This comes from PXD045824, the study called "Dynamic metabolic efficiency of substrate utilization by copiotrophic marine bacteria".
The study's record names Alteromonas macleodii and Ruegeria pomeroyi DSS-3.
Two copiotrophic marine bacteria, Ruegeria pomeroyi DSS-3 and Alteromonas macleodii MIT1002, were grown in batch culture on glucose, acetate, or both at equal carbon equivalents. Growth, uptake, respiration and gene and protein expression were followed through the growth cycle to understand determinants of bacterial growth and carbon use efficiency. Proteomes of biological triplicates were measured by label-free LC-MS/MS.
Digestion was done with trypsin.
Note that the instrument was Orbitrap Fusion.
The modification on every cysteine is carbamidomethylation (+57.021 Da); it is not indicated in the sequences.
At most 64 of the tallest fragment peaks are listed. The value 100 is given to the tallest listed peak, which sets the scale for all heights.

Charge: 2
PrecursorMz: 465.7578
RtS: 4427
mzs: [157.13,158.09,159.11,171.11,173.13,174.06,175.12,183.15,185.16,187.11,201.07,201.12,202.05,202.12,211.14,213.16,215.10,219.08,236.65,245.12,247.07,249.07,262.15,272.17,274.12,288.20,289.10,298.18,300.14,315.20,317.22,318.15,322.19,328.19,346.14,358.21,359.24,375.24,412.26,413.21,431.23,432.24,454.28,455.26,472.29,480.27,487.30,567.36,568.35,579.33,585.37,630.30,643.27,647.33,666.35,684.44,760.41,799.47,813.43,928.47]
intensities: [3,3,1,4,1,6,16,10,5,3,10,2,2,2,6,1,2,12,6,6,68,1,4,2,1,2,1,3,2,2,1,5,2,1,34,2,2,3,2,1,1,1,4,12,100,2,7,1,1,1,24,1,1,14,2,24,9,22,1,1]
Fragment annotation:
mz,ion
472.29,y(4)
247.07,b(2)
346.14,b(3)
585.37,y(5)
684.44,y(6)
799.47,y(7)
175.12,y(1)
455.26,y(4)-NH3
219.08,a(2)
183.15,internal IP-CO
236.65,y(4)++
211.14,internal IP
245.12,y(2)-NH3
318.15,a(3)
185.16,internal VI-CO
454.28,y(4)-H2O
262.15,y(2)
158.09,y(1)-NH3
375.24,y(3)
298.18,internal PIS
187.11,internal DV-CO
215.10,internal DV
201.12,internal IS
358.21,y(3)-NH3
568.35,y(5)-NH3
567.36,y(5)-H2O
213.16,internal VI
173.13,internal IS-CO
328.19,internal DVI
Best candidate: MDVIPISR
Match probability: 0.99
Runners-up: none
Mods: none
Chemical formula: C40H71N11O12S
Calculated mass: 929.5004 Da
Precursor error: +0.7 ppm
Matched intensity: 81%
Protein match: Carbohydrate kinase, pfkB family (SPO1694, Q5LSS2)
Protein positions: 91-98
Protein's organism: Ruegeria pomeroyi
Residues whose order the peaks leave open: none